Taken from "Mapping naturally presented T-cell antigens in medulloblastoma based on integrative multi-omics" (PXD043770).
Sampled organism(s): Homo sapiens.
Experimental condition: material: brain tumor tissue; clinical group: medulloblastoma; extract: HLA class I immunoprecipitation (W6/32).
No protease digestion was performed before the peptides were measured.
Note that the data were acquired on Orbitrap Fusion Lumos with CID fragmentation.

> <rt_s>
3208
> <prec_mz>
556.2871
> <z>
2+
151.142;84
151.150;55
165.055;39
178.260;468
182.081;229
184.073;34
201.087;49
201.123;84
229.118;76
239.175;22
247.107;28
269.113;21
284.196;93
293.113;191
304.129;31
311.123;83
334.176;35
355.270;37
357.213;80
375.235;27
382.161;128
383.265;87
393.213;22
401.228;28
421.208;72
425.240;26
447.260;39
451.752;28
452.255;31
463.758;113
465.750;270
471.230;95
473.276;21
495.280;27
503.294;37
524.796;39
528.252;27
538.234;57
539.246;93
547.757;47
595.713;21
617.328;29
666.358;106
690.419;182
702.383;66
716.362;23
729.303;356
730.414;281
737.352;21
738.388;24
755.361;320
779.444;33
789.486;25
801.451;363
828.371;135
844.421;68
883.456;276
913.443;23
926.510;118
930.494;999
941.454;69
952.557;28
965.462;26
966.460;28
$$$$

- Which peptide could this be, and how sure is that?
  {"DIKPYIAEY": "99%"}

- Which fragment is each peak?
  y1: 182.081
y2: 311.123
y3: 382.161
y6: 755.361
y7: 883.456
b2: 229.118
b3: 357.213
b5: 617.328
b6: 730.414
b7: 801.451
b7++: 401.228
b8: 930.494
b8++: 465.750
y2-H2O: 293.113
y6-H2O: 737.352
a2: 201.123
internal AE: 201.087

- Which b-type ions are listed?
  b2, b3, b5, b6, b7 and b8.

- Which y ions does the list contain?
  y1, y2, y3, y6 and y7.

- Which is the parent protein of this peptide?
  tRNA (adenine(37)-N6)-methyltransferase (TRMO, Q9BU70), residues 155 to 163.

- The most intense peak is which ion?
  mz=930.494; ion=b8; description=the first 8 residues (DIKPYIAE), charge 1+